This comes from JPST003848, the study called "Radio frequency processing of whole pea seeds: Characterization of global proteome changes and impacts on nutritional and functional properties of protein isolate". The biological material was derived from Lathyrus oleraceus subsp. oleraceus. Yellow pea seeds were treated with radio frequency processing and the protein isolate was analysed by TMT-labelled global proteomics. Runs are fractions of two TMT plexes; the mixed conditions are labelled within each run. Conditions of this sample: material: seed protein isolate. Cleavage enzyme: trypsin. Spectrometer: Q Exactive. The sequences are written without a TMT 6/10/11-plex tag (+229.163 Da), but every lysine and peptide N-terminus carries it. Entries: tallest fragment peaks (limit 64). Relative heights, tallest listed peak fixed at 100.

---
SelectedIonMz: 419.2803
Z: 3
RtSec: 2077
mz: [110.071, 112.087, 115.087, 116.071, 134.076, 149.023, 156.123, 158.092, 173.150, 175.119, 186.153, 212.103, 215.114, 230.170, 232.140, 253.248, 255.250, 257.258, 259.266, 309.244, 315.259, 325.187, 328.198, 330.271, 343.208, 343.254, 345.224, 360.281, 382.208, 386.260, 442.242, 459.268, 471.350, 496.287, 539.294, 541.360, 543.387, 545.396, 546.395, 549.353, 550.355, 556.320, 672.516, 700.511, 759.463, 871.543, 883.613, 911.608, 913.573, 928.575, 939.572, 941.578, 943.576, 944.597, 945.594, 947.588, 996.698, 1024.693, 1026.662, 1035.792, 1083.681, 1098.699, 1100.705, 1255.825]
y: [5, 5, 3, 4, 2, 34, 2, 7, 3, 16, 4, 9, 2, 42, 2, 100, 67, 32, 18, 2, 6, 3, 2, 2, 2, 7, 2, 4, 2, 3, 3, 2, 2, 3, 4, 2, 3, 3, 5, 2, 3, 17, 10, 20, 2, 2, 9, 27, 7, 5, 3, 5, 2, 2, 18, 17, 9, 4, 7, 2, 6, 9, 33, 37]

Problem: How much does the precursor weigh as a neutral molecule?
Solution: Result 1254.819 Da; calc: (m/z − 1.00728) × 3.

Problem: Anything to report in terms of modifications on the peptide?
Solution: Modifications to report: none.

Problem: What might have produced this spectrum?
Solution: LKPNLGR
Assignment confidence: 0.99

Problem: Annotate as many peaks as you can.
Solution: 112.087 [imm(R-17)]; 158.092 [y1-17]; 175.119 [y1]; 215.114 [y2-17]; 230.170 [intact tag]; 232.140 [y2]; 315.259 [a1]; 325.187 [int PNL]; 328.198 [y3-17]; 343.254 [b1]; 345.224 [y3]; 382.208 [int PNLG]; 442.242 [y4-17]; 459.268 [y4]; 539.294 [y5-17]; 541.360 [b6^2+]; 556.320 [y5]; 672.516 [a2]; 700.511 [b2]; 883.613 [a4]; 911.608 [b4]; 913.573 [y6]; 996.698 [a5]; 1024.693 [b5]; 1255.825 [prec]

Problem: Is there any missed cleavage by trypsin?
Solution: None present.

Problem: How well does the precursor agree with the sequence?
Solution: The theoretical value, m/z 419.2799, yields a relative error of +1.0 ppm.

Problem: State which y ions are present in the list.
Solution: y1, y2, y3, y4, y5 and y6.